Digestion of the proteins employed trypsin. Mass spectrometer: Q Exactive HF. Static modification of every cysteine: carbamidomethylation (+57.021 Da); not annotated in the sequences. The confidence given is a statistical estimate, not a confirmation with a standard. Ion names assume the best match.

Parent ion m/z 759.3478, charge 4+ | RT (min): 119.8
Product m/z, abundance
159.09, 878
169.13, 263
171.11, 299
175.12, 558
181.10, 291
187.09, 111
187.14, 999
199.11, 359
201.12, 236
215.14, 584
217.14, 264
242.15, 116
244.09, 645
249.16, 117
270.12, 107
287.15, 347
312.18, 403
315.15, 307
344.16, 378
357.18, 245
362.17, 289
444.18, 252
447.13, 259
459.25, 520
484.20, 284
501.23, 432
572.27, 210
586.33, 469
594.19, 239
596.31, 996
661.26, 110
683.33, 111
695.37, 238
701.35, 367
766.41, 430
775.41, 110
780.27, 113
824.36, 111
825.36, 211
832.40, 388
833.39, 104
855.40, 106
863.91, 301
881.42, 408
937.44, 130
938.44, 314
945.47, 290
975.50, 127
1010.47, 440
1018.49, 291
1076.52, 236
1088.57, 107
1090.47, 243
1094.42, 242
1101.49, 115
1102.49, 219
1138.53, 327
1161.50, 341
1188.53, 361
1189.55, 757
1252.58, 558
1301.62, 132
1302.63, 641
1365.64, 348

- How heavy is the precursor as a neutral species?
  3033.362 Da, found by subtracting 1.00728 from the m/z and multiplying the difference by 4.

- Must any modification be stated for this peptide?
  Modifications to report: none.

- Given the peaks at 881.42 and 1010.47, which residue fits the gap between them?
  Peak-to-peak difference 129.05; matches glutamate (E), residue mass 129.04.

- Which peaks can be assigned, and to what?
  * 159.09 = immonium W
* 175.12 = y1
* 287.15 = a2
* 312.18 = y2
* 315.15 = b2
* 344.16 = internal PTY-H2O
* 362.17 = internal PTY
* 459.25 = y3
* 484.20 = b3-NH3
* 501.23 = b3
* 596.31 = y4
* 683.33 = y11++
* 695.37 = y5
* 766.41 = y6
* 855.40 = y14-NH3++
* 863.91 = y14++
* 881.42 = y7
* 1010.47 = y8
* 1094.42 = b9
* 1138.53 = y9
* 1252.58 = y10
* 1365.64 = y11

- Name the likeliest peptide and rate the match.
  QWWFGGGCDLTPTYLNQEDAVHFHR
Est. probability: 0.99
Could also be: -

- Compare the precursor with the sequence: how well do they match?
  The theoretical m/z is 759.3477, which gives an error of +0.1 ppm.